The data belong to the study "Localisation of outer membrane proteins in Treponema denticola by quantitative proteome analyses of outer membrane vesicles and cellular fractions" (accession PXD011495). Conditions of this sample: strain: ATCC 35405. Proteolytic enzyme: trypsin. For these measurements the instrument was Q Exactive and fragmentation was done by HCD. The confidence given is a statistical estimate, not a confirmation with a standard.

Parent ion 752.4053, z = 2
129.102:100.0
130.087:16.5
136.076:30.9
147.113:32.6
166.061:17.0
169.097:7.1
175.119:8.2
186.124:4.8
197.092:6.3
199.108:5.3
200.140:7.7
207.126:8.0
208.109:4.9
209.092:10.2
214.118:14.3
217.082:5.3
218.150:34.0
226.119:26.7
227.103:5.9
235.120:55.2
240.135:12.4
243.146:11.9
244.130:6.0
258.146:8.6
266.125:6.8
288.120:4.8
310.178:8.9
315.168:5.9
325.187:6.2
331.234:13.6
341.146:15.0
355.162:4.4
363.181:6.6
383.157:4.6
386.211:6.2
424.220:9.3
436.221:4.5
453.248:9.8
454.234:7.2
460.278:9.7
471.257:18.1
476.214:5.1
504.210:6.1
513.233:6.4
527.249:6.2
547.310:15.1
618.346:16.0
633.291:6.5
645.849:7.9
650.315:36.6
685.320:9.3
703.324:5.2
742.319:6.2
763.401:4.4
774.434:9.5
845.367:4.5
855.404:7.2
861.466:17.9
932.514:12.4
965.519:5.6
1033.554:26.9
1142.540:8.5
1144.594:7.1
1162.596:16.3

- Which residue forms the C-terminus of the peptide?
  Lysine (K).

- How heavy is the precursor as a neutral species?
  Multiplying (m/z − 1.00728) by 2 gives a neutral mass of 1502.796 Da.

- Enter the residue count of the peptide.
  A total of 15 residues.

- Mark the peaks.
  147.113 is y(1) +K, 218.150 is y(2) +A, 331.234 is y(3) +I, 460.278 is y(4) +E, 547.310 is y(5) +S, 618.346 is y(6) +A, 774.434 is y(8) +GV, 861.466 is y(9) +S, 932.514 is y(10) +A, 1033.554 is y(11) +T, 1162.596 is y(12) +E, 645.849 is y(13)++ +K, 214.118 is b(2) +VN, 471.257 is b(4) +KE, 129.102 is y(1)-H2O, 130.087 is y(1)-NH3, 200.140 is y(2)-H2O, 1144.594 is y(12)-H2O, 197.092 is b(2)-NH3, 325.187 is b(3)-NH3, 453.248 is b(4)-H2O, 454.234 is b(4)-NH3, 186.124 is a(2), 226.119 is int. SGV-H2O, 240.135 is int. VAS-H2O, 244.130 is int. SGV, 258.146 is int. VAS, 288.120 is int. ASE, 315.168 is int. ASGV

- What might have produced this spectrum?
    VNKETASGVASEIAK [99%]

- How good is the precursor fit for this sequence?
  The calculated m/z equals 752.4043; accordingly, the error equals +1.3 ppm.